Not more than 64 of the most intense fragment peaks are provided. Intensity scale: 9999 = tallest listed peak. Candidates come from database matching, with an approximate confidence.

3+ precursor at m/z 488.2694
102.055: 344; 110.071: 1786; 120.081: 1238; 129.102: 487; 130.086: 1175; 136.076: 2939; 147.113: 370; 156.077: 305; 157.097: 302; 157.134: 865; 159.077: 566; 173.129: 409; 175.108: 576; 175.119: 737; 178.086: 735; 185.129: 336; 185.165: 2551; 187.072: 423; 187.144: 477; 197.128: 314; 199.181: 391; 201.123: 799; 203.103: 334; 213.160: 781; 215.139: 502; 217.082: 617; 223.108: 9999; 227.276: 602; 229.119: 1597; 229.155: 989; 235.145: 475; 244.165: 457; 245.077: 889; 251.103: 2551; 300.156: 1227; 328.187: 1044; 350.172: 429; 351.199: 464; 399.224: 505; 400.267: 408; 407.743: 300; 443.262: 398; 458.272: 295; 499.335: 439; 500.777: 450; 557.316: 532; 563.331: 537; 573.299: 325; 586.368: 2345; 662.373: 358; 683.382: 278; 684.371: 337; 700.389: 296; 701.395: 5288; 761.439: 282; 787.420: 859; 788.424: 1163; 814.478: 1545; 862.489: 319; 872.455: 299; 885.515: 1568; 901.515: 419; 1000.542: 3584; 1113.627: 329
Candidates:
* SYVIDAIDSVRPK [0.99]
Modifications: none
Chemical formula: C65H107N17O21
Monoisotopic mass: 1461.7827 Da
Mass error: +2.5 ppm
Share of listed intensity explained: 73%
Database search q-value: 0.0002
Neutral mass: 1461.786 Da
Termini: one end was not made by the enzyme
Residues the ladder does not order: S1-Y2
Peak annotations:
mz,ion
147.113,y_1
244.165,y_2
400.267,y_3
499.335,y_4
586.368,y_5
701.395,y_6
351.199,y_6++
814.478,y_7
407.743,y_7++
885.515,y_8
443.262,y_8++
1000.542,y_9
500.777,y_9++
1113.627,y_10
557.316,y_10++
251.103,b_2
350.172,b_3
129.102,y_1-H2O
130.086,y_1-NH3
683.382,y_6-H2O
684.371,y_6-NH3
223.108,a_2
157.134,AI-CO internal
159.077,DA-CO internal
185.129,AI internal
185.165,VI-CO internal
187.072,DA internal
201.123,ID-CO internal
213.160,VI internal
229.119,ID internal
300.156,IDA internal
328.187,VID internal
399.224,VIDA internal
136.076,imm Y

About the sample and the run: Digestion enzyme: trypsin. Precursors were fragmented using HCD.